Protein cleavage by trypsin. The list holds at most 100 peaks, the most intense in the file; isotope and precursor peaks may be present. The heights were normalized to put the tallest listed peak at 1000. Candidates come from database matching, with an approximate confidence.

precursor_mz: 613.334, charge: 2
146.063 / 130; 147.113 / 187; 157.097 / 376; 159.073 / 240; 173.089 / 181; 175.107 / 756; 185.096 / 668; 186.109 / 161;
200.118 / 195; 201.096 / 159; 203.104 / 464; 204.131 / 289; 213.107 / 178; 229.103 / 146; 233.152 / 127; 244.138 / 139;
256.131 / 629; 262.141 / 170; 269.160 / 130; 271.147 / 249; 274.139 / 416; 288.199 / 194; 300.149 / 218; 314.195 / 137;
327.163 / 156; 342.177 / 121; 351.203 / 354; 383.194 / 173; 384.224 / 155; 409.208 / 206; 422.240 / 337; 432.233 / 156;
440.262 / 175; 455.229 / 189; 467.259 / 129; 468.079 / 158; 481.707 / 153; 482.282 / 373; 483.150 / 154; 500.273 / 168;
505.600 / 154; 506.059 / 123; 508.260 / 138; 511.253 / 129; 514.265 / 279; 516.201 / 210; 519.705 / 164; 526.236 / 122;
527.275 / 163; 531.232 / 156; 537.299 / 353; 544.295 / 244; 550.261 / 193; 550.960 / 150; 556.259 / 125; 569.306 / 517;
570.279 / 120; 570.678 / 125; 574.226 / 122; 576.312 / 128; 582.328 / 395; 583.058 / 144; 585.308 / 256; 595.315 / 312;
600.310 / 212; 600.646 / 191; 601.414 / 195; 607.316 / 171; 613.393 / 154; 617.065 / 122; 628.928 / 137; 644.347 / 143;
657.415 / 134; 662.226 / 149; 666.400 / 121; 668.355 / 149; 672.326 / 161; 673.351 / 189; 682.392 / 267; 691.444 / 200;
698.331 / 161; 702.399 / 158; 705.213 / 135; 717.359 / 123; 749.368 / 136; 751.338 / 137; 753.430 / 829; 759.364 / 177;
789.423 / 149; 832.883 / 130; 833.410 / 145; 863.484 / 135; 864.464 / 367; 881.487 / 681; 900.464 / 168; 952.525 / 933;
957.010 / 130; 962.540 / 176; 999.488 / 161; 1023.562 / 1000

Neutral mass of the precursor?
1224.653 Da, the result of (m/z minus 1.00728) times 2.

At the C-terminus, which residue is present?
K, lysine.

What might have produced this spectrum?
- TTAAQALFAFGK | 99%

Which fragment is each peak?
147.113 [y1] | 351.203 [y3] | 422.240 [y4] | 569.306 [y5] | 682.392 [y6] | 753.430 [y7] | 881.487 [y8] | 952.525 [y9] | 1023.562 [y10] | 203.104 [b2] | 274.139 [b3] | 864.464 [y8-NH3] | 256.131 [b3-H2O] | 327.163 [b4-H2O] | 455.229 [b5-H2O] | 175.107 [a2] | 342.177 [int(AAQA)] | 384.224 [int(AQAL)]